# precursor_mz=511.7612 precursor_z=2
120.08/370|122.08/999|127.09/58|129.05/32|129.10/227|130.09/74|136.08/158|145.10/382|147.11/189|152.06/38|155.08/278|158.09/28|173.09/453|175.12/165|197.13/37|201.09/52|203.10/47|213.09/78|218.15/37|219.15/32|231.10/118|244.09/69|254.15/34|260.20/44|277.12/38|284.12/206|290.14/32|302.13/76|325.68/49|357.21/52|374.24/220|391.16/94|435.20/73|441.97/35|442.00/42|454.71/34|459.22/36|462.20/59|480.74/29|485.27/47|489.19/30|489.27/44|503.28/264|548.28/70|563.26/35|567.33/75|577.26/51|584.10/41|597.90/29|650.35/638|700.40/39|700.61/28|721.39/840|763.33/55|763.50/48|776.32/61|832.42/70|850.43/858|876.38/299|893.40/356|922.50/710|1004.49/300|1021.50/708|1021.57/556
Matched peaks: 147.11 [y1], 260.20 [y2], 374.24 [y3], 503.28 [y4], 650.35 [y5], 325.68 [y5++], 721.39 [y6], 850.43 [y7], 173.09 [b2], 302.13 [b3], 129.10 [y1-H2O], 130.09 [y1-NH3], 357.21 [y3-NH3], 485.27 [y4-H2O], 832.42 [y7-H2O], 155.08 [b2-H2O], 284.12 [b3-H2O], 145.10 [a2], 201.09 [internal EA], 203.10 [internal TE-CO], 213.09 [internal TE-H2O], 231.10 [internal TE], 244.09 [internal EN], 277.12 [internal FE], 391.16 [internal FEN], 462.20 [internal AFEN], 120.08 [imm(F)]
Peptide candidates:
  ATEAFENLK (firm, 99%)
Calculated monoisotopic mass: 1021.5080 Da | Error: -0.2 ppm | Share of listed intensity explained: 52% | Bonds covered: 7 of 8 | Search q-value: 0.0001 | Precursor neutral mass: 1021.508 Da

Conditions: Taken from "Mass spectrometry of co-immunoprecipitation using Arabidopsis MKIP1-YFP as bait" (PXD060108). The sample material stems from Arabidopsis thaliana. Sample details: strain: Col-0; extract: anti-YFP co-immunoprecipitate. Proteolytic enzyme: trypsin. The instrument was Q Exactive. Processing: isotope clusters collapsed and converted to charge 1; other peaks left as measured.